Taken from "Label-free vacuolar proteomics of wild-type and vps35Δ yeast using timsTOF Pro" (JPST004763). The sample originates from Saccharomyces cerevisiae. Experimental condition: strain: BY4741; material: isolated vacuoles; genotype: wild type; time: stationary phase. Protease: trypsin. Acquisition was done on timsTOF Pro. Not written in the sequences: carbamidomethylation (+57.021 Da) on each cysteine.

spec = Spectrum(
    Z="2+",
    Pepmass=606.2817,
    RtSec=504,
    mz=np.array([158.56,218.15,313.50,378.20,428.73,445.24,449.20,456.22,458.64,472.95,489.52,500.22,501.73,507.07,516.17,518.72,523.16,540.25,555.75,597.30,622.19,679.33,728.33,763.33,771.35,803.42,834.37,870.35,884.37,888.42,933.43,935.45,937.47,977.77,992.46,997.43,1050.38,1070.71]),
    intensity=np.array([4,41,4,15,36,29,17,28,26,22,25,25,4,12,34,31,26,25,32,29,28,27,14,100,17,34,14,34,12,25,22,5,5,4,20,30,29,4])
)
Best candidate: TIYAENM(ox)PEK
Assignment confidence: highly likely
Chemical formula: C52H82N12O19S; Calculated monoisotopic mass: 1210.5540 Da; Error: -4.2 ppm; Explained intensity: 24%; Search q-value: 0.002; Source protein: ERAD-associated E3 ubiquitin-protein ligase DOA10 (SSM4, P40318); Taxon: Saccharomyces cerevisiae; Precursor neutral mass: 1210.549 Da; Order taken from the database: E5-K10
Marked peaks:
| m/z | ion |
|---|---|
| 378.20 | b(3) |
| 555.75 | y(9)^2+ |
| 763.33 | y(6) |
| 834.37 | y(7) |
| 933.43 | y(8)-CH4SO |
| 997.43 | y(8) |